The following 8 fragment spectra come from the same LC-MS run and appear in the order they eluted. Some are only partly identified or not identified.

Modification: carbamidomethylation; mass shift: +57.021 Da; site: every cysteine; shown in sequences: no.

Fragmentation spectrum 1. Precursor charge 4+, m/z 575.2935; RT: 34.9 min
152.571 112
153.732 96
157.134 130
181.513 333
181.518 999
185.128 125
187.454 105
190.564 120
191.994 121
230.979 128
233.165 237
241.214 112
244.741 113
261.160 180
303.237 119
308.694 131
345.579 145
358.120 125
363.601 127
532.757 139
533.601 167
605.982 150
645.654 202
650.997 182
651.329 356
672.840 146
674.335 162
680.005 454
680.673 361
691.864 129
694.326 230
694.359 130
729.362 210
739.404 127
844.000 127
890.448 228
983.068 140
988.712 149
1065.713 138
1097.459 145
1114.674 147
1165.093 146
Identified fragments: 694.326 = y6+, 890.448 = y8+ +PV, 650.997 = y17+++, 680.005 = y18+++ +S, 261.160 = b2+ +IF, 233.165 = a2+, 651.329 = y17+++ 13C
Candidate: IFSPDDTKVKNYPVNNFSGR
Confidence: about even

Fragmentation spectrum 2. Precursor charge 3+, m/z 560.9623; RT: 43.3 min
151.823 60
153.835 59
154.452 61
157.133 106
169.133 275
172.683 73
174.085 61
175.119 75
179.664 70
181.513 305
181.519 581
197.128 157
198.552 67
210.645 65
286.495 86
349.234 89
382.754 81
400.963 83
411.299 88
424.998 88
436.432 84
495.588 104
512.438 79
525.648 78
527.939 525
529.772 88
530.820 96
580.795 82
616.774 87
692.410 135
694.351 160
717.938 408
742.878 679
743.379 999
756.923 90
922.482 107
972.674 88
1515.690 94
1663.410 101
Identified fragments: 175.119 = y1+ +R, 692.410 = y6+, 529.772 = y9++ +HND, 694.351 = y12++ +LDT, 742.878 = y13++ +P, 495.588 = y13+++, 527.939 = y14+++ +P, 197.128 = b2+ +VP, 169.133 = a2+, 743.379 = y13++ 13C
Candidate: VPPLDTHNDGYLALR
Confidence: highly likely

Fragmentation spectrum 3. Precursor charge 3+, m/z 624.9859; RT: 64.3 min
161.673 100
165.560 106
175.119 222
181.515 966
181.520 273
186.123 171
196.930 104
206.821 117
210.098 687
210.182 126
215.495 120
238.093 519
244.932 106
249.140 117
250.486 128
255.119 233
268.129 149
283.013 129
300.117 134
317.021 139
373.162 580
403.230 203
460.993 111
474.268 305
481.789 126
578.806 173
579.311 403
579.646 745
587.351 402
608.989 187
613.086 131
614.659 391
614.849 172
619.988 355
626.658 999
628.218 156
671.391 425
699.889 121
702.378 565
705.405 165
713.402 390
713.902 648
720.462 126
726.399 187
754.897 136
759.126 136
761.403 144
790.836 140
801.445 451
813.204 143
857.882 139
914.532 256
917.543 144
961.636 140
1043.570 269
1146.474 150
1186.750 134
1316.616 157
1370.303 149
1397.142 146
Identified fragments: -
Candidate: unknown

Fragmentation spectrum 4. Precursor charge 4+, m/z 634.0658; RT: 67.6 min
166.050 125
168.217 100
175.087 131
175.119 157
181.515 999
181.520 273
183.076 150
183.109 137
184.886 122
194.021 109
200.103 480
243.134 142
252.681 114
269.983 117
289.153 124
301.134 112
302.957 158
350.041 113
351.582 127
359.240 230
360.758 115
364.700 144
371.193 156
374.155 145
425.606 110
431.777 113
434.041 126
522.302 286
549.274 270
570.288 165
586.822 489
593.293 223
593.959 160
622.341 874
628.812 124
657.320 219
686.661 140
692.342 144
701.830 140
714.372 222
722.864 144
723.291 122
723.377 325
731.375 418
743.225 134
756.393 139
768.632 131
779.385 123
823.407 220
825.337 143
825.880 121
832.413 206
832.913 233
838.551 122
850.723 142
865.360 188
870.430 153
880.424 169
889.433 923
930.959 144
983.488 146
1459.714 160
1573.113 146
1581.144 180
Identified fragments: -
Candidate: no reliable match

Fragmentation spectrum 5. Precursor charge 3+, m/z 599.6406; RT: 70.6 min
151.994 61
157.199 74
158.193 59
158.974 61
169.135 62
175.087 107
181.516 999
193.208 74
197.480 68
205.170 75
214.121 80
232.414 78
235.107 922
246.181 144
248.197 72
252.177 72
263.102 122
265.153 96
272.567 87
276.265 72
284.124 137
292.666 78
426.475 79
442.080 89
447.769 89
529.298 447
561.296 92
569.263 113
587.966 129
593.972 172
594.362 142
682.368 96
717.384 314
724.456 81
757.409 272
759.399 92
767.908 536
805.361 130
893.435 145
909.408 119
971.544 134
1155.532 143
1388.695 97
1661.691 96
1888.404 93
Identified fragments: -
Candidate: unknown

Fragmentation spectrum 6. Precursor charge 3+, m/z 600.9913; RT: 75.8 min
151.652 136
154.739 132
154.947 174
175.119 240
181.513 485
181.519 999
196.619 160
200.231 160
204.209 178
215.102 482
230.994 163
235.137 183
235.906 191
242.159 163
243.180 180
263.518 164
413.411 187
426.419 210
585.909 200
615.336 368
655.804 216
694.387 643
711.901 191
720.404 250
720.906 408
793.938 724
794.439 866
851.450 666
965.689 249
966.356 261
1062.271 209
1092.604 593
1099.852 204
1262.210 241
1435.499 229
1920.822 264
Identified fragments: 175.119 = y1+ +R, 694.387 = y6+, 1092.604 = y10+, 615.336 = y11++ +H, 720.404 = y13++ +PL, 793.938 = y14++ +F, 851.450 = y15++ +D, 215.102 = b2+ +VD, 720.906 = y13++ 13C, 794.439 = y14++ 13C
Candidate: VDFPLHGLDLGSYVLR
Confidence: highly likely

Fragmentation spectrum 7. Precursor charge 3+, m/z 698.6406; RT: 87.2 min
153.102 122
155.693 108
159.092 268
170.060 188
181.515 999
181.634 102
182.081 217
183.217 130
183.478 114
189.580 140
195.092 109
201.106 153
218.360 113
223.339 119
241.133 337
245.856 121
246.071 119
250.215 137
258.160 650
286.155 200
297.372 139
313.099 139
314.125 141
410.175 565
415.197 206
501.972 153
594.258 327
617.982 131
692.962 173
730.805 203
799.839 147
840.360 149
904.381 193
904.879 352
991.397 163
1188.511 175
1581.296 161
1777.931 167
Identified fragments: -
Candidate: not identified

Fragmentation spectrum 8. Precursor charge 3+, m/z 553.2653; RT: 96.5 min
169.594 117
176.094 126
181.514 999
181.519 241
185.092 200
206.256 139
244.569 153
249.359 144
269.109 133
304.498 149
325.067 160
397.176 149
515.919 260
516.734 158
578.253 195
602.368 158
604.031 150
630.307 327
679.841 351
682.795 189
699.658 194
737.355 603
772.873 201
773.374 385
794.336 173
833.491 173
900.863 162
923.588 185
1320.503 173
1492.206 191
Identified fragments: -
Candidate: none found

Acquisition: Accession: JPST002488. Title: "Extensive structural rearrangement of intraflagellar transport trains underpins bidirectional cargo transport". Taxonomy: Chlamydomonas reinhardtii. Deciliated cilia cross-linked in situ with 1 mM DSSO, acetone precipitated, reduced, alkylated, digested with trypsin/LysC, C18 desalted, fractionated by Superdex 30 size exclusion chromatography; Orbitrap Eclipse LC-MS with FAIMS at several compensation voltages. Sample details: strain: CC-4422 (dhc1b-3, mt+); genotype: dhc1b-3 temperature-sensitive dynein-2 heavy chain mutant; material: cilia; treatment: 34 °C for 10 hours, in situ DSSO cross-linking; medium: Tris-acetate-phosphate (TAP); extract: DSSO cross-linked peptides, size exclusion chromatography fraction; fraction: SEC C4. Proteins were digested with trypsin. The peptides were measured on Orbitrap Eclipse.